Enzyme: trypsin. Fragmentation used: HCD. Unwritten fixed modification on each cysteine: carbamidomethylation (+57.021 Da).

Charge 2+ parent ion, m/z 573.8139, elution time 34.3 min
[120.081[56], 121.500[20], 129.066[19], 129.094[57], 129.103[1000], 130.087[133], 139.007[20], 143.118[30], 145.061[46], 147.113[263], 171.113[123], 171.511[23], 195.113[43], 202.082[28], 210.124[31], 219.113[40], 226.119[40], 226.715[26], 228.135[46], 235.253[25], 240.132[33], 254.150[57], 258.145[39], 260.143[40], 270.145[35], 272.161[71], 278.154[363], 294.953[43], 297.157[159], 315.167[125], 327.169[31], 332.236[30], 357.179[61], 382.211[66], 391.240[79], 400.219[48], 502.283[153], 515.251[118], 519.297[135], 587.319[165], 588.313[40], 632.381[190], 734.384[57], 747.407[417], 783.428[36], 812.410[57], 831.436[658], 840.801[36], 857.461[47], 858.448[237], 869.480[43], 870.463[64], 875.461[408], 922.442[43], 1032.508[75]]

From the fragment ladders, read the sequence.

For precursor m/z 573.8139 and charge 2+: neutral mass 1145.613 Da.

The y ions, taken from the C-terminus, build up from water plus a proton (19.018):
y1 147.113: +128.095 = K
y2 278.154: +131.041 = M
y3 391.240: +113.086 = L/I
y4 519.297: +128.057 = Q
y5 632.381: +113.084 = L/I
y6 747.407: +115.026 = D
y7 875.461: +128.054 = Q
End of the y ladder to MH+: 271.16 = a stretch of undetermined residues

b series, N-terminal end first, starting from the mass of a proton (1.007):
b? 272.161: +271.154 = a stretch of undetermined residues
b? 400.219: +128.058 = Q
b? 515.251: +115.032 = D
b? 869.480: +354.229 = a stretch of undetermined residues
Remaining mass between the last b ion and MH+ - H2O: 259.13 = a gap (could be K + M, in either order)

Result: <gap 271.154>QDLQLMK, incomplete where a mass is shown. Read L as L or I.

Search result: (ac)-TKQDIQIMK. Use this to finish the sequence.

The gap of 271.154 is (ac)-TK, calculated 271.153.
Total: 1145.611 Da calculated, 1145.613 Da from the precursor.

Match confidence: 99%
Peak assignments: y1-H2O at 129.10, y1-NH3 at 130.09, y1 at 147.11, b2-H2O at 254.15, y2-H2O at 260.14, b2 at 272.16, y2 at 278.15, internal QDI at 357.18, b3-H2O at 382.21, y3 at 391.24, b3 at 400.22, y8++ at 502.28, b4 at 515.25, y4 at 519.30, y5 at 632.38, y6 at 747.41, y7-H2O at 857.46, y7-NH3 at 858.45, b7 at 869.48, y7 at 875.46